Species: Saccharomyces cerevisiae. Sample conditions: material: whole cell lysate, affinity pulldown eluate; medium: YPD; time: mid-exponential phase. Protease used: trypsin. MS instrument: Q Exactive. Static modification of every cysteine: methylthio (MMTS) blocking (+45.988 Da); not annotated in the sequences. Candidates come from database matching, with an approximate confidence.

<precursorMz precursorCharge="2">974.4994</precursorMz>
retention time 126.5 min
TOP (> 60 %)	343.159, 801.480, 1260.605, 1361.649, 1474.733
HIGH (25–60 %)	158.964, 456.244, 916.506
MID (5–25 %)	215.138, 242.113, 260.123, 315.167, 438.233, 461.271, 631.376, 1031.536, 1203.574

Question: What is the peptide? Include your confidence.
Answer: TSATILTGGDDN[Deamidated]GLGLSNLK - confident, 99%

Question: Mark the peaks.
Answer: 801.48 [y8]; 1361.65 [y14]; 1474.73 [y15]; 1260.61 [y13]; 343.16 [b4-H2O]; 456.24 [b5-H2O]; 916.51 [y9]; 242.11 [b3-H2O]; 631.38 [y6]; 461.27 [y4]; 1203.57 [y12]; 260.12 [b3]; 215.14 [internal-TI]; 1031.54 [y10]; 315.17 [internal-LSN]

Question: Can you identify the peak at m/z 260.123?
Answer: Ion b3 is the peak at m/z 260.123: the first 3 residues (TSA), charge 1+.

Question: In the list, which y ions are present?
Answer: y4, y6, y8, y9, y10, y12, y13, y14 and y15.

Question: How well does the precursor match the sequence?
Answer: Compared with the calculated m/z (974.4971), the error amounts to +2.4 ppm.

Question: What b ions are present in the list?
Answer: b3.